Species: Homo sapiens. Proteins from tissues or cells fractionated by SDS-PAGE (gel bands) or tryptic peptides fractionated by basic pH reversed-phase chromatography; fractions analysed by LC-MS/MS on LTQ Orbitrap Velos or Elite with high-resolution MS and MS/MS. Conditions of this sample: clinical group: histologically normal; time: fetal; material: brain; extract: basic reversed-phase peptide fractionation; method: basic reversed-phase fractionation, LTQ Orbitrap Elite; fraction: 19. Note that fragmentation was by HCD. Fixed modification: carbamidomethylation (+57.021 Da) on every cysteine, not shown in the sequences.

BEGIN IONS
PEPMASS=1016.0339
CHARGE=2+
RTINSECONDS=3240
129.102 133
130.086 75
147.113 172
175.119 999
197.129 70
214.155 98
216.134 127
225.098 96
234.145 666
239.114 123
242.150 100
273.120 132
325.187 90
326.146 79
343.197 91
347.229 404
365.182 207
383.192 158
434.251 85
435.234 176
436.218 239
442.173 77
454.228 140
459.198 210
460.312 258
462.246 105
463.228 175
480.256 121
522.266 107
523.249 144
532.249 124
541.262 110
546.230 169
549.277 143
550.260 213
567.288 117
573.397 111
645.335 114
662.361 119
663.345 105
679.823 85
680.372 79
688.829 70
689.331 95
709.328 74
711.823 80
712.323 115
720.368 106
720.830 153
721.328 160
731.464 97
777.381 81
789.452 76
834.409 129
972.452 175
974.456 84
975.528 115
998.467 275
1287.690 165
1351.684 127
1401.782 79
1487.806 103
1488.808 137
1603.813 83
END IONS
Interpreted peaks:
y1-H2O	129.102
y1-NH3	130.086
y1	147.113
a2	214.155
y2-H2O	216.134
int. HS	225.098
y2	234.145
int. TH	239.114
b2	242.150
int. GGGT	273.120
b3-H2O	325.187
int. THS	326.146
b3	343.197
y3	347.229
y4	460.312
b4-H2O	462.246
b4-NH3	463.228
b4	480.256
b5-H2O	549.277
b5-NH3	550.260
b5	567.288
y5	573.397
b6-H2O	662.361
b6-NH3	663.345
b6	680.372
b7-NH3	720.368
b16-H2O++	720.830
b16-NH3++	721.328
y7	731.464
b8-NH3	777.381
b9-NH3	834.409
y15-CH4SO	1287.690
y15	1351.684
y17-CH4SO	1487.806
y17-CH4SO isotope	1488.808
Proposed sequence: QLTHSLGGGTGSGM[+15.9949]GTLLLSK
Probability correct: 0.50
Close rivals: QLTHSLGGGTGSGM[+15.9949]GTLLISK [0.50]
Measured neutral mass: 2030.053 Da